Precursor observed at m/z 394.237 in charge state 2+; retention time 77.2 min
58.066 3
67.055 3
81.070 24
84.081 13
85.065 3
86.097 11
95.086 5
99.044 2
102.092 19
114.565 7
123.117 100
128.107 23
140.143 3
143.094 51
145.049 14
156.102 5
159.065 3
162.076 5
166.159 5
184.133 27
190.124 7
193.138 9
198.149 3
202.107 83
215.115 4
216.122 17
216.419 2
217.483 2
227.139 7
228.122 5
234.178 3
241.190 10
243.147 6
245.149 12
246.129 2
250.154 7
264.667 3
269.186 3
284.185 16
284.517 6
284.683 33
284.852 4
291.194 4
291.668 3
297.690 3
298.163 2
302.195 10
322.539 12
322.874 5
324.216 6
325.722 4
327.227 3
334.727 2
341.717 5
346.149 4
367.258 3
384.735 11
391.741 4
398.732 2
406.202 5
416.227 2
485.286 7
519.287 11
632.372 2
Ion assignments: 519.287 [y5+] | 632.372 [y6+] | 156.102 [b1+] | 269.186 [b2+] | 128.107 [a1+] | 241.190 [a2+] | 86.097 [L/I immonium]
Best match: (ac)-ILGSLSR [85%]
Modified residues: acetylation on the N-terminus
Intensity explained: 10%
Backbone bonds with an ion: 2 of 6
Protein: Zinc finger protein 385A (Znf385a, Q8VD12)
Neutral mass: 786.459 Da
Residues whose order the peaks leave open: G3-R7

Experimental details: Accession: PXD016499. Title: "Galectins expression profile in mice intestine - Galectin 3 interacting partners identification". Organism of origin: Mus musculus. Conditions of this sample: strain: C57BL/6; material: jejunum enterocytes. The sample was digested using trypsin. Fragmentation method: HCD.